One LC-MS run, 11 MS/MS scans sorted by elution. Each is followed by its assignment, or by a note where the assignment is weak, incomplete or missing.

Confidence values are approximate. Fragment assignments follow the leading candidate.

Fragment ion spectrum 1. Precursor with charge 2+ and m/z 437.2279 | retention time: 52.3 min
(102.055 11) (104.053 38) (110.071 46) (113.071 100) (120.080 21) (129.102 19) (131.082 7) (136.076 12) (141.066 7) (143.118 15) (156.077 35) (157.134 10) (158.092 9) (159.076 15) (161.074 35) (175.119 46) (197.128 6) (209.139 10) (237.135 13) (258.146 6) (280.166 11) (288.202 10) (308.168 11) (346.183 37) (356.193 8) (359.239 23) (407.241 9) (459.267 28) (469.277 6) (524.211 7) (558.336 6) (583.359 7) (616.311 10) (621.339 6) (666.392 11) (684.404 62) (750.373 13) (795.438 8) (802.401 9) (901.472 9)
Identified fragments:
156.077 → y1 +H
356.193 → y3 +SL
469.277 → y4 +L
616.311 → y5 +M(ox)
159.076 → b2 +TG
258.146 → b3 +V
141.066 → b2-H2O
131.082 → a2
104.053 → imm(M)
110.071 → imm(H)
Possible sequences:
- TGVM(ox)LSLH [85%]
Mods: oxidation on M4
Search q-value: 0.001
Precursor neutral mass: 872.441 Da

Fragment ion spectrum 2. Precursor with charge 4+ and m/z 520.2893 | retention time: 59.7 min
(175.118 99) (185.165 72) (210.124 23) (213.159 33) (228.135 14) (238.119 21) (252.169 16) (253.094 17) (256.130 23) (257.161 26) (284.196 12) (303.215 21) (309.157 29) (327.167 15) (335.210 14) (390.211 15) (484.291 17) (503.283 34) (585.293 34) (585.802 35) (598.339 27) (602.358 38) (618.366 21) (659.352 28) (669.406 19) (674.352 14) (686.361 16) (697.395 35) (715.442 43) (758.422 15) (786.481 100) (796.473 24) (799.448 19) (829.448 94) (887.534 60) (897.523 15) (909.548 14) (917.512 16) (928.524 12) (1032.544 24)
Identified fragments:
175.118 → y1 +R
303.215 → y2 +K
252.169 → y4++ +SL
618.366 → y5 +D
917.512 → y8 +GEL
1032.544 → y9 +D
585.293 → y10++ +H
213.159 → b2 +VL
484.291 → b4 +RN(deam)
598.339 → b5 +N
697.395 → b6 +V
796.473 → b7 +V
909.548 → b8 +I
674.352 → b12++
185.165 → a2
669.406 → a6
Possible sequences:
- VLRN(deam)NVVIHDGELDSLKR [75%]
- VLRNN(deam)VVIHDGELDSLKR [20%]
Precursor neutral mass: 2077.128 Da

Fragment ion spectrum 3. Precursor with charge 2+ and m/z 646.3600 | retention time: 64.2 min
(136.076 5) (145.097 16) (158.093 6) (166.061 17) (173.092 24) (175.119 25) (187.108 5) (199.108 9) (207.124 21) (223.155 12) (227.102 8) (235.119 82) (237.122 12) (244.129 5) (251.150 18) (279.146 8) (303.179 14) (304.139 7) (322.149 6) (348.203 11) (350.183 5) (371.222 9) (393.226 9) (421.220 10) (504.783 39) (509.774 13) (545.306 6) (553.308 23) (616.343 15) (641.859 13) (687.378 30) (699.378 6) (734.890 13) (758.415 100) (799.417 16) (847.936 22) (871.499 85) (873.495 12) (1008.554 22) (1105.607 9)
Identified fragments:
175.119 → y1 +R
303.179 → y3 +GA
545.306 → y5 +LE
616.343 → y6 +A
687.378 → y7 +A
758.415 → y8 +A
871.499 → y9 +L
1008.554 → y10 +H
504.783 → y10++
1105.607 → y11 +P
553.308 → y11++
187.108 → b2 +VS
421.220 → b4 +PH
158.093 → y1-NH3
393.226 → a4
207.124 → internal PH-CO
223.155 → internal HL-CO
235.119 → internal PH
251.150 → internal HL
304.139 → internal SPH-H2O
322.149 → internal SPH
348.203 → internal PHL
Possible sequences:
- VSPHLAAALEGAR [99%]
Mods: none
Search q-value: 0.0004
Precursor neutral mass: 1290.705 Da

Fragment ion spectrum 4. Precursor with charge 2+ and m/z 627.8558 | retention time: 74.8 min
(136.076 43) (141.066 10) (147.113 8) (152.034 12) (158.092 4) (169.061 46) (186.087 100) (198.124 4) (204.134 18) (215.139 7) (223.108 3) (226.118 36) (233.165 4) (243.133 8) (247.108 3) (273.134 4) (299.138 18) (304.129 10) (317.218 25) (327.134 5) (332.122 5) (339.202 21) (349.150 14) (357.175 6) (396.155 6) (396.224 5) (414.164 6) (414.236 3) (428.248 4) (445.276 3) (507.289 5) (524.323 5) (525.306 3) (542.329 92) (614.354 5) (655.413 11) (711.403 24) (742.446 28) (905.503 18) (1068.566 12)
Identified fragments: none made
Possible sequences: unidentified
Precursor neutral mass: 1253.697 Da

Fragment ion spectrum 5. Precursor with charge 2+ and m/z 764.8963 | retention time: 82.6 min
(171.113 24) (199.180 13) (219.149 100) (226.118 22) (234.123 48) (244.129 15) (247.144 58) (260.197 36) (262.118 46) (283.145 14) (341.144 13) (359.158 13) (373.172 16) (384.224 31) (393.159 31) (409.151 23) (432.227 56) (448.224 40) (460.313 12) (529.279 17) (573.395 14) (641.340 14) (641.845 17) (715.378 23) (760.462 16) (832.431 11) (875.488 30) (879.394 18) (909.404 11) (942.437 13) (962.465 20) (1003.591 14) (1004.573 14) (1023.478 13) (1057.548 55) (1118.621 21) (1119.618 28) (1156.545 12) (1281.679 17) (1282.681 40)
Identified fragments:
260.197 → y2 +IK
832.431 → y7
1057.548 → y9 +PQ
529.279 → y9++
171.113 → b2 +GL
373.172 → b4 +SD
Possible sequences:
- GLSDVPQN(deam)TLDQIK [55%]
- GLSDVPQNTLDQ(deam)IK [15%]
Precursor neutral mass: 1527.778 Da

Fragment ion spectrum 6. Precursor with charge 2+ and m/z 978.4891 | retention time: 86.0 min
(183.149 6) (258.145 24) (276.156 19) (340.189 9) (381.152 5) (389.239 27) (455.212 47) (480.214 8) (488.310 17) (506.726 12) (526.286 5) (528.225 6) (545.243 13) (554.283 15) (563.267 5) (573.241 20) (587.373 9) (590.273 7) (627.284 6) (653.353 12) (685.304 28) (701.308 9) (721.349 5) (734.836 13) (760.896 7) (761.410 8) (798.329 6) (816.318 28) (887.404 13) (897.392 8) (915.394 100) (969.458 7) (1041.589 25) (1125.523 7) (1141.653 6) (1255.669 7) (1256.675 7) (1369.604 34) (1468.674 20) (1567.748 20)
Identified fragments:
276.156 → y2 +EK
389.239 → y3 +I
488.310 → y4 +V
587.373 → y5 +V
1041.589 → y9
1255.669 → y11 +DV
760.896 → y13++ +HQ
573.241 → b6
701.308 → b7 +Q
816.318 → b8 +D
915.394 → b9 +V
506.726 → b10++ +P
1125.523 → b11 +L
563.267 → b11++
1369.604 → b13 +ED
685.304 → b13++
1468.674 → b14 +V
734.836 → b14++
1567.748 → b15 +V
258.145 → y2-H2O
798.329 → b8-H2O
897.392 → b9-H2O
545.243 → a6
887.404 → a9
340.189 → internal PLE
381.152 → internal HQD
455.212 → internal PLED
554.283 → internal PLEDV
653.353 → internal PLEDVV
1256.675 → y11 13C
Possible sequences:
- GSSGFHQDVPLEDVVIEK [99%]
Mods: none
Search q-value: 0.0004
Precursor neutral mass: 1954.964 Da

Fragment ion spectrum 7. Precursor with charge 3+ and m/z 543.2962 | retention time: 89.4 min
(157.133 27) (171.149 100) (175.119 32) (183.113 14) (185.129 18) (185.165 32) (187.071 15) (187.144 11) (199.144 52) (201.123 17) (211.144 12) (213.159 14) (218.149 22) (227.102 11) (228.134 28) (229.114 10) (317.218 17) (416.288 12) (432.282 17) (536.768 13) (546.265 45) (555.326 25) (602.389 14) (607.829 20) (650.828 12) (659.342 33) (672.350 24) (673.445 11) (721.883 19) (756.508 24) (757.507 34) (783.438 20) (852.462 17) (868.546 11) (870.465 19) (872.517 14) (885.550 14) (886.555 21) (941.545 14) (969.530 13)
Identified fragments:
175.119 → y1 +R
546.265 → y5
659.342 → y6 +L
555.326 → b5
783.438 → b7 +LN(deam)
870.465 → b8 +S
969.530 → b9 +V
852.462 → b8-H2O
941.545 → a9
Possible sequences:
- RGELVLN(deam)SVLGQADR [90%]
Mods: deamidation on N7
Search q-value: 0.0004
Precursor neutral mass: 1626.867 Da

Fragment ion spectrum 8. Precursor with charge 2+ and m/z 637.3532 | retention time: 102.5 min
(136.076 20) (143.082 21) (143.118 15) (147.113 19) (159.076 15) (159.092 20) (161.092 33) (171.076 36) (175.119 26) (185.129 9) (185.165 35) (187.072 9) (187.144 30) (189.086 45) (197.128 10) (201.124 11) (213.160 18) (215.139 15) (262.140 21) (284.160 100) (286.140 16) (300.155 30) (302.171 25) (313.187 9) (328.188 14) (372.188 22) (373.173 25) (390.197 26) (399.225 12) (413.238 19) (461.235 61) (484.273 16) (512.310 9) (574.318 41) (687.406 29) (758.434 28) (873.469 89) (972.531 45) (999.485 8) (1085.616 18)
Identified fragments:
147.113 → y1 +K
262.140 → y2 +D
390.197 → y3 +Q
461.235 → y4 +A
574.318 → y5 +L
687.406 → y6 +L
758.434 → y7 +A
873.469 → y8 +N(deam)
972.531 → y9 +V
1085.616 → y10 +L
189.086 → b2 +ST
302.171 → b3 +L
372.188 → y3-H2O
373.173 → y3-NH3
171.076 → b2-H2O
284.160 → b3-H2O
161.092 → a2
159.076 → internal N(deam)A-CO
185.129 → internal AL
185.165 → internal LV-CO
187.072 → internal N(deam)A
187.144 → internal TL-CO
197.128 → internal TL-H2O
213.160 → internal LV
215.139 → internal TL
286.140 → internal VN(deam)A
300.155 → internal N(deam)AL
313.187 → internal LAQ
328.188 → internal LVN(deam)
399.225 → internal LVN(deam)A
413.238 → internal N(deam)ALL
Possible sequences:
- STLVN(deam)ALLAQDK [99%]
Mods: deamidation on N5
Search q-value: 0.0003
Precursor neutral mass: 1272.692 Da

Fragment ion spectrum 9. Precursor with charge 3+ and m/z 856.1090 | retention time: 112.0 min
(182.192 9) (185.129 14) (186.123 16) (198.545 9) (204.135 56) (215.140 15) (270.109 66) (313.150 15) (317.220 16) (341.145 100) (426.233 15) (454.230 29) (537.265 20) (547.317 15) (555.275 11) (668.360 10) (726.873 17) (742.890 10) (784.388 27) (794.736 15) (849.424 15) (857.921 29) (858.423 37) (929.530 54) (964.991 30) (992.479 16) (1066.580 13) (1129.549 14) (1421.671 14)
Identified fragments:
204.135 → y2 +GK
317.220 → y3 +I
547.317 → y5 +TE
929.530 → y9
1066.580 → y10 +H
726.873 → y15++
784.388 → y16++ +N(deam)
857.921 → y17++ +F
964.991 → y19++ +TL
794.736 → y24+++
185.129 → b2 +LA
454.230 → b5 +PGD
186.123 → y2-H2O
849.424 → y17-NH3++
426.233 → a5
215.140 → internal IT
270.109 → internal PGD
341.145 → internal APGD
555.275 → internal PGDAIT
858.423 → y17++ 13C
Possible sequences:
- LAPGDAITLFN(deam)GQGGSHPATLTEIGK [90%]
Mods: deamidation on N11
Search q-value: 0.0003
Precursor neutral mass: 2565.305 Da

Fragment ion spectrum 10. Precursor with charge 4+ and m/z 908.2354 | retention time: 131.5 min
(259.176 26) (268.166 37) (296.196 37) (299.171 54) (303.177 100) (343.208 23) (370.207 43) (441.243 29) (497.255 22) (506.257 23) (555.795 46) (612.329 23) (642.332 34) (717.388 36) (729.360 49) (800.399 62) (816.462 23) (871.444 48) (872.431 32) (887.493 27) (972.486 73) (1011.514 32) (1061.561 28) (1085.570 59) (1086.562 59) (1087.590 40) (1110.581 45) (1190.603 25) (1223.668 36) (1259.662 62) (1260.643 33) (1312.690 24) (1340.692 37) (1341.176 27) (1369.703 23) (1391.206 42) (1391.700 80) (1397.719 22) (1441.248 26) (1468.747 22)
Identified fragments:
303.177 → y2 +QR
717.388 → y6
816.462 → y7 +V
887.493 → y8 +A
1087.590 → y10 +SL
1259.662 → y12 +GD
1061.561 → y20++
1190.603 → y22++ +EE
1340.692 → y26++
1391.206 → y27++ +T
370.207 → b4
268.166 → internal APV
296.196 → internal PVV
299.171 → internal IGQ
1391.700 → y27++ 13C
Possible sequences:
- AIGQLAPVVTGGSVEEGK(cam)ALLDAHGDSLAVLVSDQR [25%]
- AIGQLAPVVTGGSVEEGKALLDAH(cam)GDSLAVLVSDQR [10%]
Precursor neutral mass: 3628.912 Da

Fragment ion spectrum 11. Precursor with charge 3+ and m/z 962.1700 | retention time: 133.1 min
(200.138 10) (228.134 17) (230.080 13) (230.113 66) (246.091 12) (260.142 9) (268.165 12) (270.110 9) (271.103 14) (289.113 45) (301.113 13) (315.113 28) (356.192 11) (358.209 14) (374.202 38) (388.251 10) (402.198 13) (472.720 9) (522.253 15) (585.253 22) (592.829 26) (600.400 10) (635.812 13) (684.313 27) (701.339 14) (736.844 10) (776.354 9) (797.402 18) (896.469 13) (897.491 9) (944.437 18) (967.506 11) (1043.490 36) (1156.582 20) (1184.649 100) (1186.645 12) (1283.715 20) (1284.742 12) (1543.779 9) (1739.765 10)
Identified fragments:
388.251 → y4
600.400 → y6 +VI
1184.649 → y12
592.829 → y12++
1283.715 → y13 +V
776.354 → b7
944.437 → b9 +PA
472.720 → b9++
1043.490 → b10 +V
522.253 → b10++
1156.582 → b11 +I
635.812 → b12++ +N
701.339 → b13++ +M
200.138 → y2-H2O
268.165 → internal PAV
270.110 → internal PGD
585.253 → internal PGDTVD
Possible sequences:
- TN(deam)TKDNTPAVINMSIVPGDTVDVIVAAK [45%]
- TNTKDN(deam)TPAVINMSIVPGDTVDVIVAAK [40%]
Precursor neutral mass: 2883.488 Da

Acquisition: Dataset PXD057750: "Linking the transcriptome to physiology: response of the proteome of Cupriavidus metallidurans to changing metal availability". Organism(s): Cupriavidus metallidurans CH34. Conditions of this sample: medium: Tris-buffered mineral salt medium with sodium gluconate. Enzymatic digestion was performed using trypsin. The fragmentation method was HCD, and the measurements were made on Orbitrap Exploris 480.